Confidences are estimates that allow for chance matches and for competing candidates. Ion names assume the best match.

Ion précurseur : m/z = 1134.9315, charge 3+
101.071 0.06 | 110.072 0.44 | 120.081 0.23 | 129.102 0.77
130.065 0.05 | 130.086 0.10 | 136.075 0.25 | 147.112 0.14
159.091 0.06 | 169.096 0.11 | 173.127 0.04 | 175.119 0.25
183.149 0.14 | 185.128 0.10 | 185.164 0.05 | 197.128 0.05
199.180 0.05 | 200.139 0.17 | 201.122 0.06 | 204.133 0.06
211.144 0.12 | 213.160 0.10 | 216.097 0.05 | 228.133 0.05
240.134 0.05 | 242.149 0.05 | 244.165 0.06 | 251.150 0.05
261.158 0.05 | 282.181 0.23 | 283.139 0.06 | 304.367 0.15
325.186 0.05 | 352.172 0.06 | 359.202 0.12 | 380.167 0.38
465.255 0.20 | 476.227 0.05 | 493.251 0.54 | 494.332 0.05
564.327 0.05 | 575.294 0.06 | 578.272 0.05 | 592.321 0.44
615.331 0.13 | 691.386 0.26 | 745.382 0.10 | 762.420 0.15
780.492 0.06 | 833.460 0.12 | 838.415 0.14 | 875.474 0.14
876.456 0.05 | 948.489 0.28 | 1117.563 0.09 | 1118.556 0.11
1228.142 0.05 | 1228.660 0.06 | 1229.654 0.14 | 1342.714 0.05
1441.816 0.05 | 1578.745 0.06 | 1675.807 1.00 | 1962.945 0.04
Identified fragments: 175.119 is y1 +R, 578.272 is y5, 875.474 is y8 +VVV, 1118.556 is y11 +GAD, 1578.745 is y15, 1228.142 is y24++, 380.167 is b4, 493.251 is b5 +L, 592.321 is b6 +V, 691.386 is b7 +V, 762.420 is b8 +A, 833.460 is b9 +A, 948.489 is b10 +D, 1229.654 is b13 +PLA, 615.331 is b13++, 1441.816 is b15 +LV, 476.227 is b5-NH3, 575.294 is b6-NH3, 352.172 is a4, 465.255 is a5, 564.327 is a6, 183.149 is internal-PL-CO, 185.128 is internal-LA, 185.164 is internal-LV-CO, 200.139 is internal-AK, 211.144 is internal-PL, 213.160 is internal-LV, 242.149 is internal-KP[Oxidation], 251.150 is internal-HL, 282.181 is internal-PLA, 494.332 is internal-PLALV, 101.071 is imm Q, 110.072 is imm H, 120.081 is imm F
Proposed sequence: NGAHLVVAADPLALVAAKP[Oxidation]PSEFGADVVVGSMQR (0.65); else NGAHLVVAADP[Oxidation]LALVAAKPPSEFGADVVVGSMQR (0.10); else NGAHLVVAADPLALVAAKPP[Oxidation]SEFGADVVVGSMQR (0.10)
Positional isomers that this scan does not fully resolve.
Precursor neutral mass: 3401.773 Da

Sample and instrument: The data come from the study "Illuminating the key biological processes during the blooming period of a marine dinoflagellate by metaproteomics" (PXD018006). Biological source: Prorocentrum donghaiense. Recorded for this sample: material: cells (field phytoplankton); setting: coastal sea, dinoflagellate bloom area; extract: tryptic peptides, high-pH reversed-phase fraction. Proteolytic enzyme: trypsin. Mass spectrometer: Q Exactive HF. Fragmentation method: HCD.